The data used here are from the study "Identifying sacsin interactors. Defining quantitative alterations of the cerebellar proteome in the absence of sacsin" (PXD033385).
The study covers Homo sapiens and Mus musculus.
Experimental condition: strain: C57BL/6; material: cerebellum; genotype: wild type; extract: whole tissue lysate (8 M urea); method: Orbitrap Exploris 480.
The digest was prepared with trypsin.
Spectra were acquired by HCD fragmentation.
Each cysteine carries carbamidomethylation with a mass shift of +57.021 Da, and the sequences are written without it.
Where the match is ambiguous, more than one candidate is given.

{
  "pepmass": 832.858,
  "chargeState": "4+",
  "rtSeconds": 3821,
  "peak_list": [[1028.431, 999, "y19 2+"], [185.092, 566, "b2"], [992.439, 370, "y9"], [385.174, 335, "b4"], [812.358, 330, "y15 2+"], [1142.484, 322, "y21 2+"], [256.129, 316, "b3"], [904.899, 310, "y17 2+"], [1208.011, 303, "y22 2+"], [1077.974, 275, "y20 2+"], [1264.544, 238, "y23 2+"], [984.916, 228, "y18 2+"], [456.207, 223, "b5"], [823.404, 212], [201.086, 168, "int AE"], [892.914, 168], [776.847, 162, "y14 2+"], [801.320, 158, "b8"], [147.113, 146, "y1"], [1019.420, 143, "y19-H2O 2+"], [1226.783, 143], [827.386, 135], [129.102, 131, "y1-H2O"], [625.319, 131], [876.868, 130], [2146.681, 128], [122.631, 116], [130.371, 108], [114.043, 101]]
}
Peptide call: [+42.0106]-AAAEAANCIMEVSCGQAESSEKPNAEDMTSK (confidence 0.99)
Modified residues: acetylation on the N-terminus | Explained intensity: 81% | Cleavages seen: 15 of 30 | Observed mass: 3327.403 Da | Residues whose order the peaks leave open: A1-A2, A6-C8, G15-Q16, E18-K22, P23-S30